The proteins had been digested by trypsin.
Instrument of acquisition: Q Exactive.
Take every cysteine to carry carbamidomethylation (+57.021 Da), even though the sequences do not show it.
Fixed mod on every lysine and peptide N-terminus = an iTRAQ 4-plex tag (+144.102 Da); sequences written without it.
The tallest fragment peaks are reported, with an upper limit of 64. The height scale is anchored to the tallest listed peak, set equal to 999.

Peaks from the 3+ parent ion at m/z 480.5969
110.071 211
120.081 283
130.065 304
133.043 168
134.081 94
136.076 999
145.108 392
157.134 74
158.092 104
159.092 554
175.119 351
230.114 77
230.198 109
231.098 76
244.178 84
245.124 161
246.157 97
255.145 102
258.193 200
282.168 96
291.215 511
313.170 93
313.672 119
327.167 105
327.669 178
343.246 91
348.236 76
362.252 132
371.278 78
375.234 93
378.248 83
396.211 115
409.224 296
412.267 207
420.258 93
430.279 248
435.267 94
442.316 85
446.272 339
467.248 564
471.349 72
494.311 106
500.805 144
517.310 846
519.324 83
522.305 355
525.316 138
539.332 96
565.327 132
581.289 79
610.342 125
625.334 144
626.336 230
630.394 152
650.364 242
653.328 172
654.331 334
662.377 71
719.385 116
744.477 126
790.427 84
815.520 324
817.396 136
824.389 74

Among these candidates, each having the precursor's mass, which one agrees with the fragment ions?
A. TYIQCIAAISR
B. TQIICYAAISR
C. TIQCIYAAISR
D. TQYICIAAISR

Candidate A. Series b and y, matched ions: 10 for A, 5 for B, 5 for C and 8 for D.

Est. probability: 99%
Labelled peaks:
ion	m/z
immonium C(cam)	133.043
immonium Y	136.076
tag ion	145.108
y1-NH3+	158.092
y1+	175.119
y2-NH3+	245.124
b1+	246.157
y3+	375.234
b2+	409.224
y4+	446.272
a3+	494.311
y5+	517.310
b3+	522.305
y6+	630.394
b4+	650.364
y7+	790.427